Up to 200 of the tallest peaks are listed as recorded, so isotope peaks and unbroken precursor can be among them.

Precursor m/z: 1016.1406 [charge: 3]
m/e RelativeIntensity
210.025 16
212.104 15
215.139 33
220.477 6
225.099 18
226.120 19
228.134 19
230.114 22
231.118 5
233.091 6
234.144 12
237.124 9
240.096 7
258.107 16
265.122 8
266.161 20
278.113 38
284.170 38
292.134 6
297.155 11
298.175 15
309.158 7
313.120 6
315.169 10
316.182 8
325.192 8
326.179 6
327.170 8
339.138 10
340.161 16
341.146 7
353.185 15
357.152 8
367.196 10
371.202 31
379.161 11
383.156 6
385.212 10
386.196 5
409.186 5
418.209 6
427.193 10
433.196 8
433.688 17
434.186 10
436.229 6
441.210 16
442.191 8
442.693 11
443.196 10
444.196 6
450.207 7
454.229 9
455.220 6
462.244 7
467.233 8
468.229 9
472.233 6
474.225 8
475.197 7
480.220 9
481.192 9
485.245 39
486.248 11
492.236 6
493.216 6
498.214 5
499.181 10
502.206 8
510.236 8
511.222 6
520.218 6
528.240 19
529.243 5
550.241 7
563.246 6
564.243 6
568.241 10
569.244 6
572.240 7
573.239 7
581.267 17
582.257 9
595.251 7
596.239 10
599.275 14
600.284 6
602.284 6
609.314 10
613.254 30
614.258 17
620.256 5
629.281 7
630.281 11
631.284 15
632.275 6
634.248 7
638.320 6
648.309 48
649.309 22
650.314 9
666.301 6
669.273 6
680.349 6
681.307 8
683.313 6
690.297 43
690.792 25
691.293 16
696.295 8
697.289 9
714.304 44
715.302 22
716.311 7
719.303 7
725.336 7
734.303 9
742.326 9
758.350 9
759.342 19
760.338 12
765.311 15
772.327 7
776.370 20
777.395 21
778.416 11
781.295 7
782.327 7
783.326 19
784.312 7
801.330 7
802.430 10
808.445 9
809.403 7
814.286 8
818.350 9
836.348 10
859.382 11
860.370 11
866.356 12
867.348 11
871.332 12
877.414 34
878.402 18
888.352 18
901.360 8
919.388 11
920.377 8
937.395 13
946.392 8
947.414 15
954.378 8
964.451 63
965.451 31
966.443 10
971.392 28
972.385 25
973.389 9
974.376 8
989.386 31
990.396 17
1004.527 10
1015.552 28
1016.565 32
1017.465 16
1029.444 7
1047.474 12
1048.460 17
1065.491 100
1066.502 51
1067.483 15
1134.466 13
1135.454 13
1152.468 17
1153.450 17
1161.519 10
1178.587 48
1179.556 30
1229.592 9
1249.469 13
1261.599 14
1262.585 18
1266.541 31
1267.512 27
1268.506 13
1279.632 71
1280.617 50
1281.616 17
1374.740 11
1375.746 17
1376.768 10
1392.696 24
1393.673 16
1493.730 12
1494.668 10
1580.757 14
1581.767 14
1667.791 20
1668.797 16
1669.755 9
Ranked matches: unassigned

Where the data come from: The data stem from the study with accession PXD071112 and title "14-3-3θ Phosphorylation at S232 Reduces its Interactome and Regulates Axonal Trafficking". Derived from Mus musculus. Experimental condition: material: cerebral cortex; genotype: Cre control; sex: female; time: 3 months of age; extract: anti-14-3-3θ immunoprecipitation. Proteins were subjected to digestion with trypsin. Recorded with HCD fragmentation (instrument: LTQ Orbitrap Velos).